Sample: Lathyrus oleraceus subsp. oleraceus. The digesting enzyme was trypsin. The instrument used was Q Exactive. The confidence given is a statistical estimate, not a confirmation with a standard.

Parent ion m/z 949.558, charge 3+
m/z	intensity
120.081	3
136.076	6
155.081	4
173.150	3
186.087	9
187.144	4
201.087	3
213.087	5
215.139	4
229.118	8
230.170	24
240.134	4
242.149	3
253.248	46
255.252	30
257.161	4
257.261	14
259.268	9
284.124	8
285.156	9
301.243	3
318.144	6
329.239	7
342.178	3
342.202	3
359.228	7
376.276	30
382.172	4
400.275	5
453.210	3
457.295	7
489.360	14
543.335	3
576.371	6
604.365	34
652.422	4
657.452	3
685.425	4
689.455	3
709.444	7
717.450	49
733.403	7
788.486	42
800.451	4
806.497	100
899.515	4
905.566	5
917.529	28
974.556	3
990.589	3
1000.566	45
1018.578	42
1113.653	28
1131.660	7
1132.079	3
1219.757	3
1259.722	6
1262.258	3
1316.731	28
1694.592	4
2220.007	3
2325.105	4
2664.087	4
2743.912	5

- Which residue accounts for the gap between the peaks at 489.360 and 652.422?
  The spacing comes out at 163.062. That corresponds to tyrosine (Y), residue mass 163.063.

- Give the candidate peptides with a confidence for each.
  [+229.1629]-VAGFIAETIQGVGGAVELVPGYLK[+229.1629], 0.99

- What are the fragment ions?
  806.497 y5, 717.450 b5, 1000.566 b8-H2O, 1018.578 b8, 788.486 b6, 604.365 b4, 376.276 y1, 1316.731 b11, 917.529 b7, 1113.653 b9-H2O, 230.170 cleaved tag, 489.360 y2, 186.087 int. QG, 285.156 int. QGV, 229.118 int. VE, 709.444 y4, 457.295 b3, 1131.660 b9, 329.239 b1, 576.371 a4, 1259.722 b10, 136.076 imm Y, 318.144 int. PGY, 905.566 y6, 400.275 b2, 899.515 b7-H2O, 652.422 y3, 155.081 int. PG, 215.139 int. TI, 187.144 int. TI-CO, 242.149 int. IQ, 201.087 int. AE, 342.202 int. VEL, 120.081 imm F, 301.243 a1, 689.455 a5, 342.178 int. QGVG

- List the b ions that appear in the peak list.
  b1, b2, b3, b4, b5, b6, b7, b8, b9, b10 and b11.

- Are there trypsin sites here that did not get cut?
  Count: 0.

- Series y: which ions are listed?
  y1, y2, y3, y4, y5 and y6.